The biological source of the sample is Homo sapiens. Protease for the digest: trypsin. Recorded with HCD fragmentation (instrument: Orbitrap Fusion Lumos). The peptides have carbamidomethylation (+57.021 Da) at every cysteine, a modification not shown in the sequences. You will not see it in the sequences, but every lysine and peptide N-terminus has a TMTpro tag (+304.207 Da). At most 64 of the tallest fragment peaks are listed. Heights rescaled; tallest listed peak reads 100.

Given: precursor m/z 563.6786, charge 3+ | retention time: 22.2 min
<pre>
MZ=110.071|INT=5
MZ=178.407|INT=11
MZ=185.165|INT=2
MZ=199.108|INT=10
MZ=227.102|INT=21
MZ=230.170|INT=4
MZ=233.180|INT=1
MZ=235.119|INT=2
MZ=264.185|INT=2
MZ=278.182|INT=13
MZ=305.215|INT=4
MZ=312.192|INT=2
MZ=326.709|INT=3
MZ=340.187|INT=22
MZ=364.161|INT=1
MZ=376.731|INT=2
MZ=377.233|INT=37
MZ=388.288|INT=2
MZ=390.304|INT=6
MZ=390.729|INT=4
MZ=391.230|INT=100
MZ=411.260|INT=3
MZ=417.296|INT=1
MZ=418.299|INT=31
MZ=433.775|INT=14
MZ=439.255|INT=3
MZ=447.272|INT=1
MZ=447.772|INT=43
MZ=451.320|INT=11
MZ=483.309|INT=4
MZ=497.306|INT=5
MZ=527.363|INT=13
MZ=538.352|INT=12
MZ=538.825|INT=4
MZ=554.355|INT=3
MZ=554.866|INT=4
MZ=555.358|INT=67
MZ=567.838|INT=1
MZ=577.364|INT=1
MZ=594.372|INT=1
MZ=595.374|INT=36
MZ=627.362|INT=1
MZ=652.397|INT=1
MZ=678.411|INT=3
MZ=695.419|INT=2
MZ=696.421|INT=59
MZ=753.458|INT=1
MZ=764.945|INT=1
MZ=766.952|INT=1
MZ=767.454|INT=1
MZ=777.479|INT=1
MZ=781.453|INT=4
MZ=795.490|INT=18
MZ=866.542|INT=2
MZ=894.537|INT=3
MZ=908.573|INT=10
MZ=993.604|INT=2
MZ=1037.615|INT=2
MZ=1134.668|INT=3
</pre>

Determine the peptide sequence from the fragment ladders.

Neutral mass 1688.014 Da (precursor m/z 563.6786, 3+).

Here is the y series, read from the C-terminus and starting from water plus a proton (19.018):
y1 451.320: +432.302 = K(+304.21)
y2 538.352: +87.032 = S
y3 595.374: +57.022 = G
y4 696.421: +101.047 = T
y5 795.490: +99.069 = V
y6 908.573: +113.083 = L/I
y7 1037.615: +129.042 = E
y8 1134.668: +97.053 = P
Delta (MH+ - last y): 554.35 = a gap that may be H + L/I, after taking off the terminal +304.21 (this step gives no order)

b series (read from the N-terminus; start 1.007, a proton):
b1 418.299: +417.292 = L/I with the terminal +304.21
b2 555.358: +137.059 = H
b4 781.453: +226.095 = a gap that may be E + P (this step gives no order)
b5 894.537: +113.084 = L/I
b6 993.604: +99.067 = V

We match the spectrum to IHPELVTGSK, calculated mass 1688.012 Da. Note that the steps do not separate L from I.

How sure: near certain, 99%
Assignments: [(451.320, "y_1"), (538.352, "y_2"), (595.374, "y_3"), (696.421, "y_4"), (795.490, "y_5"), (908.573, "y_6"), (1037.615, "y_7"), (1134.668, "y_8"), (567.838, "y_8²⁺"), (418.299, "b_1"), (555.358, "b_2"), (278.182, "b_2²⁺"), (326.709, "b_3²⁺"), (781.453, "b_4"), (391.230, "b_4²⁺"), (894.537, "b_5"), (447.772, "b_5²⁺"), (993.604, "b_6"), (497.306, "b_6²⁺"), (577.364, "y_3-H2O"), (678.411, "y_4-H2O"), (777.479, "y_5-H2O"), (627.362, "y_9-H2O²⁺"), (538.825, "b_7-H2O²⁺"), (390.304, "a_1"), (527.363, "a_2"), (753.458, "a_4"), (866.542, "a_5"), (199.108, "internal PE-CO"), (227.102, "internal PE"), (235.119, "internal HP"), (340.187, "internal PEL"), (364.161, "internal HPE"), (439.255, "internal PELV"), (110.071, "imm H"), (305.215, "tag ion")]